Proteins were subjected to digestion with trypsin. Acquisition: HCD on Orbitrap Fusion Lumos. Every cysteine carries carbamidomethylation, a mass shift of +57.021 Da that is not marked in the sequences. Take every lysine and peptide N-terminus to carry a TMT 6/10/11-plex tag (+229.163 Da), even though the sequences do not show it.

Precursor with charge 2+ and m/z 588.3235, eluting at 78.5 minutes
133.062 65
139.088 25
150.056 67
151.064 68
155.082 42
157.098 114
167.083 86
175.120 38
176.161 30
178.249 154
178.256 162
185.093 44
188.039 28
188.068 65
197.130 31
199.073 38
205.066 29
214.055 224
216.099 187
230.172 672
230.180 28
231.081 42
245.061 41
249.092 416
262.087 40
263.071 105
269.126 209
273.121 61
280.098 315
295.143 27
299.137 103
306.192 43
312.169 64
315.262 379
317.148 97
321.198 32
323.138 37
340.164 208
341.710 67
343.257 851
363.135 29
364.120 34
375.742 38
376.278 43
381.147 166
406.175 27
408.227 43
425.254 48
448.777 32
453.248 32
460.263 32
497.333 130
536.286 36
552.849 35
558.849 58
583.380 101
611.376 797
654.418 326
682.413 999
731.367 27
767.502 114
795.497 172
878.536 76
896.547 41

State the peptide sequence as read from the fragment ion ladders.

Precursor: m/z 588.3235; charge: 2+; neutral mass: 1174.632 Da.

Take water plus a proton (19.018) as the start and read the y series from the C-terminus:
y1 133.062: +114.044 = N
y2 280.098: +147.036 = M(+15.99)
y3 381.147: +101.049 = T
Gap between the last y ion and the whole peptide (MH+): 794.49 = a gap of unknown composition

The b series is read from the N-terminus and starts from a proton (1.007):
b1 343.257: +342.250 = L/I with the terminal +229.16
b3 497.333: +154.076 = maybe G + P; order not shown
b4 611.376: +114.043 = N
b5 682.413: +71.037 = A
b6 795.497: +113.084 = L/I
b7 896.547: +101.050 = T
From the end of the b ladder to the whole peptide (MH+, less water): 261.08 = maybe C(+57.02) + T, or M(+15.99) + N; order not shown

That gives L<154.076>NALTM(ox)N; these steps do not settle the rest. Read L as L or I.

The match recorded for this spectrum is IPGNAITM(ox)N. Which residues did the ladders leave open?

PG accounts for the 154.076 gap (calc. 154.074).
Its calculated mass is 1174.622 Da, and the precursor gives 1174.632.

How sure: 99%
Fragment annotation: y1 at 133.062 | internal PG at 155.082 | y2-CH4SO at 216.099 | tag ion at 230.172 | internal TM(ox)-H2O at 231.081 | internal TM(ox) at 249.092 | y2-H2O at 262.087 | y2-NH3 at 263.071 | internal PGN at 269.126 | y2 at 280.098 | a1 at 315.262 | y3-CH4SO at 317.148 | internal PGNA at 340.164 | b1 at 343.257 | y3-H2O at 363.135 | y3-NH3 at 364.120 | y3 at 381.147 | internal PGNAI at 453.248 | b3 at 497.333 | a4 at 583.380 | b4 at 611.376 | a5 at 654.418 | b5 at 682.413 | a6 at 767.502 | b6 at 795.497 | b7-H2O at 878.536 | b7 at 896.547